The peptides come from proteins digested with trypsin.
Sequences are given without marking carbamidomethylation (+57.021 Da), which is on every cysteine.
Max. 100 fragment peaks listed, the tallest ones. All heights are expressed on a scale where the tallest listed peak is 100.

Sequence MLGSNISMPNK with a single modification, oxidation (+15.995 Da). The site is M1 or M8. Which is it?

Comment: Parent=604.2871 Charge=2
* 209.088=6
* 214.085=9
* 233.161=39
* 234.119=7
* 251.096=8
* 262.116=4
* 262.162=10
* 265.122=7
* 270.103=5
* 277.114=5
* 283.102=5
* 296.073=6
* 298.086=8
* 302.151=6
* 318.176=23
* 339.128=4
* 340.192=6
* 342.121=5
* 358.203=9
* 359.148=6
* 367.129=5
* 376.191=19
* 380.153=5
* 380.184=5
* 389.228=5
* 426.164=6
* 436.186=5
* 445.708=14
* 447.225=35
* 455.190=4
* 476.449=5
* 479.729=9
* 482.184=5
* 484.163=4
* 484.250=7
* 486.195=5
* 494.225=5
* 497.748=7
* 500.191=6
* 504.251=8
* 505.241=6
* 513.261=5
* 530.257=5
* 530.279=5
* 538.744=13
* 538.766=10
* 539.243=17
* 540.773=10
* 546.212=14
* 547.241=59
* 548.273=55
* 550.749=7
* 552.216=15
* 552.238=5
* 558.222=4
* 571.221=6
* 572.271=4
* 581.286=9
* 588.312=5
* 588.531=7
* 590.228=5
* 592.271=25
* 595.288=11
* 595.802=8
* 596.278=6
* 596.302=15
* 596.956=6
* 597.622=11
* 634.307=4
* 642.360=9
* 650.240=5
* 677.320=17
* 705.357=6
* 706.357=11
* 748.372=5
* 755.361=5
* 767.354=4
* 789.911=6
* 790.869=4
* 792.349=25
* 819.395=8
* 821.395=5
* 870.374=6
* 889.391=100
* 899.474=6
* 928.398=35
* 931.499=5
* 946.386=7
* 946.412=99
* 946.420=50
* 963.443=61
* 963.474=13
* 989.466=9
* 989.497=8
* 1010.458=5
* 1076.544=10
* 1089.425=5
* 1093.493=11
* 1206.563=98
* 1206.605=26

A modification at M8 accounts for y10^2+ at 538.766, y5 at 592.271 and y9 at 963.443, whereas one at M1 does not. The answer is M8, corresponding to MLGSNISM(ox)PNK.

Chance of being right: 0.98
Marked peaks: 302.151 = b3 | 358.203 = y3 | 486.195 = b5-NH3 | 505.241 = y4 | 530.257 = y10-NH3^2+ | 538.766 = y10^2+ | 592.271 = y5 | 595.288 = prec-H2O^2+ | 705.357 = y6 | 819.395 = y7 | 889.391 = y8-NH3 | 946.420 = y9-NH3 | 963.443 = y9 | 1076.544 = y10
Another precursor seems to contribute: IFGPDETASNR, charge 2, m/z 603.79; its peaks: 318.176 = b3 | 376.191 = y3 | 447.225 = y4 | 548.273 = y5 | 677.320 = y6 | 946.412 = y9